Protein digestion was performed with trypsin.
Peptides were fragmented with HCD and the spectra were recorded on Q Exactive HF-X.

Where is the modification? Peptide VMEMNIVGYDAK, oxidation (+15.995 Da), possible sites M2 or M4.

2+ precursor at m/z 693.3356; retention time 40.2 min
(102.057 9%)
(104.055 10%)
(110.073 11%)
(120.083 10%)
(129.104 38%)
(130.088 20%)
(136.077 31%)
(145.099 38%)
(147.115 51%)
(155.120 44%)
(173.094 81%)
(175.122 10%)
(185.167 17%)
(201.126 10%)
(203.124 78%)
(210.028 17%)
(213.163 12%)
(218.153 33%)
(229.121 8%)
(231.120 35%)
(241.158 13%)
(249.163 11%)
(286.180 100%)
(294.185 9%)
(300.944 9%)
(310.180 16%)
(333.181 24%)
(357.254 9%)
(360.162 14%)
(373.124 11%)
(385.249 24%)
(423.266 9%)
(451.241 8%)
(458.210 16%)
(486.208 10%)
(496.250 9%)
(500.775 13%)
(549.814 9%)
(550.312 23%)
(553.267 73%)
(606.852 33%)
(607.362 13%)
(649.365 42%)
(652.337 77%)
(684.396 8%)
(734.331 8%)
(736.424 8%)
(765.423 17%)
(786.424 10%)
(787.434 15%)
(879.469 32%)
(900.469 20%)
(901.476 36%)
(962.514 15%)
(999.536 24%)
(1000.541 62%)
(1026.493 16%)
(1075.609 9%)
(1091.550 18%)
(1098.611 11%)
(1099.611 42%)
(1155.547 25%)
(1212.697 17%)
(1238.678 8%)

There is a fit between b2 at 231.120, y9 at 1026.493 and y10 at 1155.547 and M4, and none between b2 at 231.120, y9 at 1026.493 and y10 at 1155.547 and M2. The location is M4: VMEM(+15.99)NIVGYDAK.

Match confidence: high
Peak identities: 102.057: Imm-E; 104.055: Imm-M; 129.104: y1-H2O; 130.088: y1-NH3; 136.077: Imm-Y; 147.115: y1; 201.126: y2-NH3; 203.124: a2; 218.153: y2; 231.120: b2; 333.181: y3; 360.162: b3; 496.250: y4; 553.267: y5; 652.337: y6; 734.331: b6; 765.423: y7; 879.469: y8; 1026.493: y9; 1091.550: y10-CH4SO; 1155.547: y10
Further peaks fit a co-eluting peptide: TALVVNHPELYK [z=2] - 173.094: b2; 286.180: b3; 310.180: y2; 385.249: b4; 423.266: y3; 649.365: y5; 786.424: y6; 900.469: y7; 999.536: y8; 1098.611: y9